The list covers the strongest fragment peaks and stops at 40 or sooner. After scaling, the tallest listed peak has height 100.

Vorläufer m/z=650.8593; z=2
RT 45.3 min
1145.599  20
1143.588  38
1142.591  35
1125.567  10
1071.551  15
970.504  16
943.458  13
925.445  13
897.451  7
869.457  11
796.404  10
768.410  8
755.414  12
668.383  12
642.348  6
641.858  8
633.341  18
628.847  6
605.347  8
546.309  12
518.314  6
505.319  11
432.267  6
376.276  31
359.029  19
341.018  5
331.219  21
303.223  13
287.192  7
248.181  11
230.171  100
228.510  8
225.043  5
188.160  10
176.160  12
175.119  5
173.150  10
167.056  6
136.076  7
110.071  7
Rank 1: [TMT6plex]-TTNSYEK[TMT6plex], almost certain
Chemical formula: C51[13C]8H95N11[15N]2O19
Cleavages seen: 6 of 6
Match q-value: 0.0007
Protein match: Heat shock protein 60, mitochondrial (HSP60, P19882)
Taxon: Saccharomyces cerevisiae
Observed mass: 1299.704 Da
Termini: one end was not made by the enzyme
Marked peaks:
mz,ion
136.076,Y immonium
230.171,whole tag
303.223,a1
331.219,b1
376.276,y1
432.267,b2
505.319,y2
518.314,a3
546.309,b3
605.347,a4
633.341,b4
641.858,parent-H2O++
642.348,parent-NH3++
668.383,y3
755.414,y4
768.410,a5
796.404,b5
869.457,y5
897.451,a6
925.445,b6
970.504,y6

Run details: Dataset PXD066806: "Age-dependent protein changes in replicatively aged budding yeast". The origin of the sample is Saccharomyces cerevisiae. Conditions of this sample: strain: BY4743 (diploid); material: isolated nuclei. Proteolytic enzyme: trypsin. The experiment used Q Exactive as its mass spectrometer.